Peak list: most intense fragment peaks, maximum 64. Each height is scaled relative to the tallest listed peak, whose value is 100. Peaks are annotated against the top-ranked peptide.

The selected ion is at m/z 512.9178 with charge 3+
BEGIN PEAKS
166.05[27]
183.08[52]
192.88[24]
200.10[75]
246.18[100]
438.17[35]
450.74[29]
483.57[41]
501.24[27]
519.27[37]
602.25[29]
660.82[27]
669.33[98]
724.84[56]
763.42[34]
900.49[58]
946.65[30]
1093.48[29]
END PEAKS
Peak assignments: y2 +VK 246.18, y7 763.42, y8 +H 900.49, y8 2+ 450.74, y9 2+ +H 519.27, y12 2+ +GNE 669.33, b2 +AQ 200.10, y12-NH3 2+ 660.82, y13-NH3 2+ 724.84, b2-NH3 183.08
Putative peptide: AQGNEHHSVTTEVK
Confidence in the match: very likely, 90%
Lower-ranked matches: none in contention
Modifications: none
Explained intensity: 70%
Bond coverage: 5 of 13
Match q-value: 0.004
From protein: Uncharacterized protein (RvY_17964-1, A0A1D1W425)
Residues: 14-27
Neutral mass: 1535.732 Da
Peptide ends: one end was not made by the enzyme
Residues the ladder does not order: A1-Q2, G3-E5, S8-E12, V13-K14

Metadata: Species in the dataset: Ramazzottius varieornatus and Hypsibius exemplaris. Enzymatic digestion was performed using trypsin. Spectra were acquired by HCD fragmentation; the instrument was Orbitrap Exploris 480.